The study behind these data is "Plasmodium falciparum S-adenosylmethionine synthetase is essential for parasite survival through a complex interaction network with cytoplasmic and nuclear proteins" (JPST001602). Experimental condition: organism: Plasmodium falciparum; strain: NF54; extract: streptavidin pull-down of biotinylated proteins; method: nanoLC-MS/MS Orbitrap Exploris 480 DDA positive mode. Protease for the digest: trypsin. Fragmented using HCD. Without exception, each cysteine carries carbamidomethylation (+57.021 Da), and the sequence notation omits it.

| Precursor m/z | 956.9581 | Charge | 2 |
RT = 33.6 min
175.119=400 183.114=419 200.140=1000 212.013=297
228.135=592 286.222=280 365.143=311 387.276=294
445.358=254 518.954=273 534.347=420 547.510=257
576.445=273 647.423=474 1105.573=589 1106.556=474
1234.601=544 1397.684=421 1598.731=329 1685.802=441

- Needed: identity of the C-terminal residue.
  The residue is arginine (R).

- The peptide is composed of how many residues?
  16 residues in total.

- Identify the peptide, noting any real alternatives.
  NLSSNYEDNNDIFVLR
Match confidence: 99%
Next best: none in contention

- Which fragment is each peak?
  y1 = 175.119; a2 = 200.140; b2 = 228.135; y3 = 387.276; y4 = 534.347; y5 = 647.423; y9 = 1105.573; y10 = 1234.601; y11 = 1397.684; y13 = 1598.731; y14 = 1685.802